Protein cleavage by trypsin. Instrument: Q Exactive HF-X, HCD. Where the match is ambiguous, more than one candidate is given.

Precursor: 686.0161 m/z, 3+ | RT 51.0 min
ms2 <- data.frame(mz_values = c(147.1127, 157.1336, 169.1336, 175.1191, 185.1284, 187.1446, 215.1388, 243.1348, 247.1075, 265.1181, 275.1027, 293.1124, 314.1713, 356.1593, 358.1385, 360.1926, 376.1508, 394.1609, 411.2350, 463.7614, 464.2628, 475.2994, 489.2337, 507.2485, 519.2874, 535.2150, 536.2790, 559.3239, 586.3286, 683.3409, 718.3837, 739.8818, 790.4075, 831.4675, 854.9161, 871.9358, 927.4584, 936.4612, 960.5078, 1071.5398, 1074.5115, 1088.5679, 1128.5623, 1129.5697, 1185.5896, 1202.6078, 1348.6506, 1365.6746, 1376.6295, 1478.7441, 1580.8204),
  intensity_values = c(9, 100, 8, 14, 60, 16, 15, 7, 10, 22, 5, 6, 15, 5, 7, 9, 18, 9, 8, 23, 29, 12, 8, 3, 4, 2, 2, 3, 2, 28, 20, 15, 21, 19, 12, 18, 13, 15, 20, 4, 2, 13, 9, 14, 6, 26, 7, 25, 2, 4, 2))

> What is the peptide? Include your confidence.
{"ALEYTIYNQELNETRAK": 0.99}

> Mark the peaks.
157.1336 = a2, 185.1284 = b2, 683.3409 = y11^2, 1202.6078 = y10, 1365.6746 = y11, 265.1181 = internal YT, 790.4075 = y13^2, 718.3837 = y6, 960.5078 = y8, 831.4675 = y7, 376.1508 = internal EYT-H2O, 871.9358 = y14^2, 187.1446 = internal TI-CO, 314.1713 = b3, 739.8818 = y12^2, 936.4612 = y15^2, 215.1388 = internal TI, 1088.5679 = y9, 927.4584 = y15-H2O^2, 475.2994 = y4, 247.1075 = internal YT-H2O, 147.1127 = y1, 394.1609 = internal EYT, 1348.6506 = y11-NH3, 243.1348 = internal LE, 293.1124 = internal EY, 1185.5896 = y10-NH3, 275.1027 = internal EY-H2O, 1071.5398 = y9-NH3, 507.2485 = internal LEYT, 536.2790 = y9-NH3^2, 586.3286 = y5-H2O, 535.2150 = internal YNQE